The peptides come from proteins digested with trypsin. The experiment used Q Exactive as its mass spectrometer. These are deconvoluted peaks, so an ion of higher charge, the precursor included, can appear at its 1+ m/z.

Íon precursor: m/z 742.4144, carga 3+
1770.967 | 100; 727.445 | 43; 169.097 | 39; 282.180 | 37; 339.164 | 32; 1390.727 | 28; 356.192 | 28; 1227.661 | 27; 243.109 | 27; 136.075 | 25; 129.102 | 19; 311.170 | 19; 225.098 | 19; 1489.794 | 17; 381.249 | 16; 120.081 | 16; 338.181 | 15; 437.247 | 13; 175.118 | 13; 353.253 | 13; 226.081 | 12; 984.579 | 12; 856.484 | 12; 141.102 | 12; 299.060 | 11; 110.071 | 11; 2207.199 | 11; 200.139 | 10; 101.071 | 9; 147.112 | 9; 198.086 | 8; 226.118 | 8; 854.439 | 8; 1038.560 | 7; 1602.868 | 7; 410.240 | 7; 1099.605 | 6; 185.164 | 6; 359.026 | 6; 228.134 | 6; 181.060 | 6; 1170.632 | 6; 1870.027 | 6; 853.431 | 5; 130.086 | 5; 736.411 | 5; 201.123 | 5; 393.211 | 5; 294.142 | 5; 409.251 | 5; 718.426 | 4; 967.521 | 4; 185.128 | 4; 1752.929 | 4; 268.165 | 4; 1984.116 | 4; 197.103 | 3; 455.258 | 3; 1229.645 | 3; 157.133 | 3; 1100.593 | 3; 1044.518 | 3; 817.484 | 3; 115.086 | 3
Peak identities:
m/z 175.118: y(1) +R
m/z 727.445: y(7)
m/z 856.484: y(8) +E
m/z 984.579: y(9) +K
m/z 1099.605: y(10) +D
m/z 1170.632: y(11) +A
m/z 1227.661: y(12) +G
m/z 1390.727: y(13) +Y
m/z 1489.794: y(14) +V
m/z 1602.868: y(15) +I
m/z 1770.967: y(17) +PA
m/z 1870.027: y(18) +V
m/z 243.109: b(2) +QN
m/z 356.192: b(3) +L
m/z 455.258: b(4) +V
m/z 225.098: b(2)-H2O
m/z 226.081: b(2)-NH3
m/z 338.181: b(3)-H2O
m/z 339.164: b(3)-NH3
m/z 437.247: b(4)-H2O
m/z 718.426: b(7)-H2O
m/z 817.484: b(8)-H2O
m/z 1038.560: b(10)-NH3
m/z 101.071: a(1)
m/z 736.411: parent-H2O+++
m/z 141.102: internal-PA-CO
m/z 157.133: internal-AI-CO
m/z 169.097: internal-PA
m/z 185.128: internal-AI
m/z 200.139: internal-NL-CO
m/z 201.123: internal-SI
m/z 228.134: internal-NL
m/z 268.165: internal-VPA
m/z 282.180: internal-PAI
m/z 381.249: internal-LVPA
m/z 136.075: Imm-Y
Top candidate: QNLVPAIVYGADKEPASIAIR (high)
Molecular formula: C100H165N27O30
Theoretical neutral mass: 2224.2216 Da
Mass error: -0.1 ppm
Share of listed intensity explained: 75%
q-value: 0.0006
Residues whose order the peaks leave open: Q1-N2, P5-A6, P15-I20